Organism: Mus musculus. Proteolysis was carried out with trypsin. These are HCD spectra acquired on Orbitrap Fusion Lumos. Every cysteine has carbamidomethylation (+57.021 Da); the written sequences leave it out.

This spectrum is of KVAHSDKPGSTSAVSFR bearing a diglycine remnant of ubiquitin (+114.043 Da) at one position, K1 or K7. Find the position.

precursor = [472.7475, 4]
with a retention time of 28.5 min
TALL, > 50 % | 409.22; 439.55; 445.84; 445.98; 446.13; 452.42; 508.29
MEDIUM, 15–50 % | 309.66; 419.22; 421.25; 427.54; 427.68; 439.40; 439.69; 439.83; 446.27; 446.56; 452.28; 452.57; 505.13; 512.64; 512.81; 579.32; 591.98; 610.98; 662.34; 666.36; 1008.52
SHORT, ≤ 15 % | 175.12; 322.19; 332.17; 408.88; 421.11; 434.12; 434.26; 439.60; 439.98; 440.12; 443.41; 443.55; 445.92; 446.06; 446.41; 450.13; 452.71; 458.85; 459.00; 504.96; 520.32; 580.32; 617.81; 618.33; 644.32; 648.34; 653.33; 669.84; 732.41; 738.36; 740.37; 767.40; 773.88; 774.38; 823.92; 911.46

Localization to K1 is in line with y13++ at 669.84, y14++ at 738.36 and y15++ at 773.88; localization to K7 is not. K1 is the modified position, so the peptide reads K(gg)VAHSDKPGSTSAVSFR.

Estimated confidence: 90%
Close rivals: KVAHSDK(gg)PGSTSAVSFR [5%]
Annotation, assuming the first:
* 175.12 = y1
* 322.19 = y2
* 409.22 = y3
* 419.22 = y8-NH3++
* 508.29 = y4
* 579.32 = y5
* 617.81 = y12-NH3++
* 648.34 = y6-H2O
* 666.36 = y6
* 669.84 = y13++
* 738.36 = y14++
* 740.37 = b14++
* 767.40 = y7
* 773.88 = y15++
* 774.38 = y15++ isotope
* 911.46 = y9
* 1008.52 = y10